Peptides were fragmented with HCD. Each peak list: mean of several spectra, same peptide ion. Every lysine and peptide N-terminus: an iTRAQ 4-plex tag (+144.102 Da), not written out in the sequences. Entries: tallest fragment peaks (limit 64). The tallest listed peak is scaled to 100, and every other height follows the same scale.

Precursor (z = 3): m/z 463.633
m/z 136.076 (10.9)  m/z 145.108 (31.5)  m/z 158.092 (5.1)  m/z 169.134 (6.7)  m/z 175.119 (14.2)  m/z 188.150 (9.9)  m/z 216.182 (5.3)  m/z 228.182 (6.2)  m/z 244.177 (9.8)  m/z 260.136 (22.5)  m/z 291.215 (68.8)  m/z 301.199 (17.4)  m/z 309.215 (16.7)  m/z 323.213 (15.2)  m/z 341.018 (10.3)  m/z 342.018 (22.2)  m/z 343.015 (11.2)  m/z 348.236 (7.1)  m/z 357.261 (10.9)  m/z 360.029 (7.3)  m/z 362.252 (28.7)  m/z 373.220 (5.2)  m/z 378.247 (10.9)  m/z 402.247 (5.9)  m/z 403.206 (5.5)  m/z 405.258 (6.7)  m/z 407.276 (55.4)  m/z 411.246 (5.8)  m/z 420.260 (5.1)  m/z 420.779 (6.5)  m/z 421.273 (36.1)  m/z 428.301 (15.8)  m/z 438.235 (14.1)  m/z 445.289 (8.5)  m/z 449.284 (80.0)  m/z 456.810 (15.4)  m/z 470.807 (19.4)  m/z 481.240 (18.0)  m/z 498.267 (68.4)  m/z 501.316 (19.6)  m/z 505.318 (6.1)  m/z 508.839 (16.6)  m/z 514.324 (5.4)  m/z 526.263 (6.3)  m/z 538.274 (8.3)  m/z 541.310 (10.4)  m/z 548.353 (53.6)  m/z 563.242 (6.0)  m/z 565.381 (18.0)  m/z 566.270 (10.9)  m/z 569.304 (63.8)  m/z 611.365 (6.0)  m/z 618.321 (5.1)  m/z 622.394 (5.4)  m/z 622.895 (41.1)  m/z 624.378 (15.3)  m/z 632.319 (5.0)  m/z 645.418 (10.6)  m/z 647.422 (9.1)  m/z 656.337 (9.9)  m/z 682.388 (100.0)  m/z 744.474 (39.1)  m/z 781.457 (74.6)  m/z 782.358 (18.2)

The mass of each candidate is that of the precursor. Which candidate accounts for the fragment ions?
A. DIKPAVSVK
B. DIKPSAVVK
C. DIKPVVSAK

Select C (DIKPVVSAK). Matching the b and y ions to the spectrum gives 10 for A, 9 for B and 15 for C.

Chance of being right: 0.99
Peak annotations: 145.108: intact tag | 260.136: b1 | 291.215: y1 | 323.213: b3++ | 362.252: y2 | 373.220: b2 | 421.273: b5++ | 449.284: y3 | 470.807: b6++ | 505.318: b7-H2O++ | 508.839: y7++ | 514.324: b7++ | 548.353: y4 | 565.381: y8++ | 645.418: b3 | 647.422: y5 | 744.474: y6